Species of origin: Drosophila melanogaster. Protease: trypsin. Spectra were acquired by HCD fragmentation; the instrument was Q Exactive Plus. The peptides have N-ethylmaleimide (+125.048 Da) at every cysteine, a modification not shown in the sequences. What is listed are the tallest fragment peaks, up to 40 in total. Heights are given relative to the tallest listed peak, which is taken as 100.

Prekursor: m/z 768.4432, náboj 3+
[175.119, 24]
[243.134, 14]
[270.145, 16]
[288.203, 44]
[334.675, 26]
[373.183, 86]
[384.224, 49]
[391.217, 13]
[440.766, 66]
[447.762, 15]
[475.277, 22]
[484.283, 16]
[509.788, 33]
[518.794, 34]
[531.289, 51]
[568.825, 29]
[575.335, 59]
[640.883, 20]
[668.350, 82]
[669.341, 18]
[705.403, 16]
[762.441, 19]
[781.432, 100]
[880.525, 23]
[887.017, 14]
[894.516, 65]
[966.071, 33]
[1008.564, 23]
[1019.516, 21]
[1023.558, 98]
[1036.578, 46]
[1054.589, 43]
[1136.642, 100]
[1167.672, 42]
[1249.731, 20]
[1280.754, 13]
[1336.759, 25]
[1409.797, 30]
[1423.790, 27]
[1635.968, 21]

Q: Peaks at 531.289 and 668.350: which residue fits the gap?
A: The difference is 137.061, which corresponds to histidine (H), residue mass 137.059.

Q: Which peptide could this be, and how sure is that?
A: {"RTDPVVVLSSILEIIHNELR": 0.99}

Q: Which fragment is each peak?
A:
175.119 → y1
288.203 → y2
531.289 → y4
668.350 → y5
334.675 → y5++
781.432 → y6
391.217 → y6++
894.516 → y7
447.762 → y7++
1023.558 → y8
1136.642 → y9
568.825 → y9++
1249.731 → y10
1336.759 → y11
1423.790 → y12
966.071 → y17++
373.183 → b3
384.224 → b7++
880.525 → b8
440.766 → b8++
484.283 → b9++
1054.589 → b10
1167.672 → b11
1280.754 → b12
640.883 → b12++
1409.797 → b13
705.403 → b13++
1635.968 → b15
887.017 → b16++
1008.564 → b18++
475.277 → b9-H2O++
1036.578 → b10-H2O
518.794 → b10-H2O++
575.335 → b11-H2O++
762.441 → parent-H2O+++
243.134 → int. LE

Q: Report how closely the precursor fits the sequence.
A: The calculated m/z comes out at 768.4409, for an error of +3.0 ppm.